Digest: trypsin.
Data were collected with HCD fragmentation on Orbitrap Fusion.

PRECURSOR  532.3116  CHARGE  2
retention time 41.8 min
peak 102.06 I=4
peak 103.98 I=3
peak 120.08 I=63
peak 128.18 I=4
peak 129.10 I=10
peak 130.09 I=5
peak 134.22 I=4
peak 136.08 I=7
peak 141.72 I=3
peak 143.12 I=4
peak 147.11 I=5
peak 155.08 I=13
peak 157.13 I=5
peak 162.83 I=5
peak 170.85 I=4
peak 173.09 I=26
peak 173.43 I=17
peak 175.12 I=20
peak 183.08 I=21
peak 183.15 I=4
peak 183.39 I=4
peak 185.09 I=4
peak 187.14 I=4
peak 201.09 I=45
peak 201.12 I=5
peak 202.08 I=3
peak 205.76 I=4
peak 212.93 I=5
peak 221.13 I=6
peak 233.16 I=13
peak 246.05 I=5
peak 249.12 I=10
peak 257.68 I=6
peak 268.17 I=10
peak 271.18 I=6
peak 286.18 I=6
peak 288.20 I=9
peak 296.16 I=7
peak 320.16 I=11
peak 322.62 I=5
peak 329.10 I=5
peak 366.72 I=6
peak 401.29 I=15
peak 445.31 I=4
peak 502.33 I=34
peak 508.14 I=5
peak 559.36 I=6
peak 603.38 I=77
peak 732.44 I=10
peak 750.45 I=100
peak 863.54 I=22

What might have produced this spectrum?
1. EAIFTTLIR 99%

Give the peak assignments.
102.06 [a1]; 120.08 [immonium F]; 173.09 [a2]; 175.12 [y1]; 183.08 [b2-H2O]; 201.09 [b2]; 221.13 [int FT-CO]; 249.12 [int FT]; 271.18 [y2-NH3]; 288.20 [y2]; 296.16 [b3-H2O]; 366.72 [y6-H2O++]; 401.29 [y3]; 502.33 [y4]; 603.38 [y5]; 732.44 [y6-H2O]; 750.45 [y6]; 863.54 [y7]

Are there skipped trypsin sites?
No.